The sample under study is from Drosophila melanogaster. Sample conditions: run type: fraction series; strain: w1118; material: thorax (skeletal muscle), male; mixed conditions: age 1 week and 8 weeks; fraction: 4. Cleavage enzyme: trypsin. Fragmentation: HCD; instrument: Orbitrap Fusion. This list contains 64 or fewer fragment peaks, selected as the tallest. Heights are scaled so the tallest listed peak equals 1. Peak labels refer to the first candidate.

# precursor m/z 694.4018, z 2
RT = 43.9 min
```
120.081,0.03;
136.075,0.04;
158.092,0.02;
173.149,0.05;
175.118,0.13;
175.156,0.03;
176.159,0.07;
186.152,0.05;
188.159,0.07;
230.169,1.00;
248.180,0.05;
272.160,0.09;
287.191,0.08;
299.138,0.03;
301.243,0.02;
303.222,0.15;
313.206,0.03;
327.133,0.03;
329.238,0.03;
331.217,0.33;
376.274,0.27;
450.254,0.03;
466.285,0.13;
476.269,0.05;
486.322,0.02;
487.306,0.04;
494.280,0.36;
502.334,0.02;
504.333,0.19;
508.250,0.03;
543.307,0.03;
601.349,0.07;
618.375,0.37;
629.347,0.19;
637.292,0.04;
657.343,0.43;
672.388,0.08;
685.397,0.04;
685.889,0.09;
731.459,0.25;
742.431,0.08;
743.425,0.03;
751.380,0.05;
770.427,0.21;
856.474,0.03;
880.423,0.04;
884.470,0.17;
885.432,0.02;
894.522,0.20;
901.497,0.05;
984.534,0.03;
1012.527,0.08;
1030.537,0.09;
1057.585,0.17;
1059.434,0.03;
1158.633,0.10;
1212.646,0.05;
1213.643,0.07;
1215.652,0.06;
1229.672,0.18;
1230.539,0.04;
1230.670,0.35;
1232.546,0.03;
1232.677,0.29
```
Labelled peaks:
376.27,y1 +K(+229.16)
504.33,y2 +Q
618.38,y3 +N
731.46,y4 +L
894.52,y5 +Y
1057.59,y6 +Y
331.22,b1 +(+229.16)-T
494.28,b2 +Y
657.34,b3 +Y
770.43,b4 +L
884.47,b5 +N
1012.53,b6 +Q
486.32,y2-18
487.31,y2-17
601.35,y3-17
476.27,b2-18
303.22,a1
466.29,a2
629.35,a3
742.43,a4
856.47,a5
984.53,a6
685.40,p-18^2+
685.89,p-17^2+
299.14,int YY-28
327.13,int YY
136.08,imm Y
230.17,intact tag
Suggested sequence: (+229.16)-TYYLNQK(+229.16)
Est. probability: 99%
Mods: a TMT 6/10/11-plex tag on the N-terminus and a TMT 6/10/11-plex tag on K7; Precursor error: -1.6 ppm; Share of listed intensity explained: 67%; Bonds covered: 6 of 6; Taxon: Drosophila melanogaster; Precursor neutral mass: 1386.789 Da; Order not shown by the fragments: none
Likely co-fragmented peptide: (+229.16)-VGSYDEFADR (2+, m/z 694.34): y1 175.12, y4 508.25, y5 637.29, b5 751.38, b6 880.42, y9 1059.43